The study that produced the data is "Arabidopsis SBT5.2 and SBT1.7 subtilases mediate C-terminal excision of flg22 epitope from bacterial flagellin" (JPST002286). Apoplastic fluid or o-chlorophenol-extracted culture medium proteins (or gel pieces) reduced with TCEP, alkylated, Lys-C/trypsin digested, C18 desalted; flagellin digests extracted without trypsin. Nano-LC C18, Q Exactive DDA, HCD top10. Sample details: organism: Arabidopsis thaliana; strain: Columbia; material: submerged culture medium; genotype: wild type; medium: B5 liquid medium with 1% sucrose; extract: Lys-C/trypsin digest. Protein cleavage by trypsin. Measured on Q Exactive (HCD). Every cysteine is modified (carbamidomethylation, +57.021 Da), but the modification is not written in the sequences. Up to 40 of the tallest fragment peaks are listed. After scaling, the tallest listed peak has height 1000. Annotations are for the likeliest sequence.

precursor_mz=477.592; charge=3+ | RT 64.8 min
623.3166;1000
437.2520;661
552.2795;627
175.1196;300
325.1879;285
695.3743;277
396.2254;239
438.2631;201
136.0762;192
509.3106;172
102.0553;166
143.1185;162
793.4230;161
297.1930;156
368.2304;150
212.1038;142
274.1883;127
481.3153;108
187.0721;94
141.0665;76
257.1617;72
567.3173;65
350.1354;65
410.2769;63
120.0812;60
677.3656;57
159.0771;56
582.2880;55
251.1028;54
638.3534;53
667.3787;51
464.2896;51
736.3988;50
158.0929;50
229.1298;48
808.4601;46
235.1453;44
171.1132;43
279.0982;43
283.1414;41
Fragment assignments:
ion	m/z
y1 +R	175.1196
y2 +V	274.1883
y3 +Y	437.2520
y4 +D	552.2795
y5 +A	623.3166
y6 +I	736.3988
y7 +G	793.4230
b4	283.1414
b5 +L	396.2254
b6 +I	509.3106
b7 +E	638.3534
b8 +G	695.3743
b9 +I	808.4601
y1-17	158.0929
y2-17	257.1617
b8-18	677.3656
a5	368.2304
a6	481.3153
a8	667.3787
internal-GL-28	143.1185
internal-EG-28	159.0771
internal-GL	171.1132
internal-EG	187.0721
internal-PGG	212.1038
internal-DY-28	251.1028
internal-DY	279.0982
internal-PGGL	325.1879
internal-ADY	350.1354
internal-PGGLIE	567.3173
imm E	102.0553
imm Y	136.0762
Peptide: APGGLIEGIADYVR 0.99
Residues the ladder does not order: A1-G4